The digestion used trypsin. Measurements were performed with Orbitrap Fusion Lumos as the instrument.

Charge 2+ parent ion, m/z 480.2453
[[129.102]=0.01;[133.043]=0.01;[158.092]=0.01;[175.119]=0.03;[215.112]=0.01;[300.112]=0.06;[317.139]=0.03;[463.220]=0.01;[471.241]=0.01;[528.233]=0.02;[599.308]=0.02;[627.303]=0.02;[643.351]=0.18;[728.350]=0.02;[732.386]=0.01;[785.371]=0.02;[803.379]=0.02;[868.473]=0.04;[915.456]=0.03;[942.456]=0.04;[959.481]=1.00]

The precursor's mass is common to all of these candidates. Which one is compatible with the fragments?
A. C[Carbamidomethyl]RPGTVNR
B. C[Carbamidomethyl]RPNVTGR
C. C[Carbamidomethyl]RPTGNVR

B, i.e. C[Carbamidomethyl]RPNVTGR. b and y ions matched to peaks: 4 for A, 7 for B and 4 for C.

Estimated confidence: 99%
Interpreted peaks: y1 at 175.119, y6 at 643.351, b2 at 317.139, b4 at 528.233, b5 at 627.303, b6 at 728.350, b7 at 785.371, y1-17 at 158.092, y2-17 at 215.112, b2-17 at 300.112, a1 at 133.043, a5 at 599.308, precursor-18(2+) at 471.241, precursor at 959.481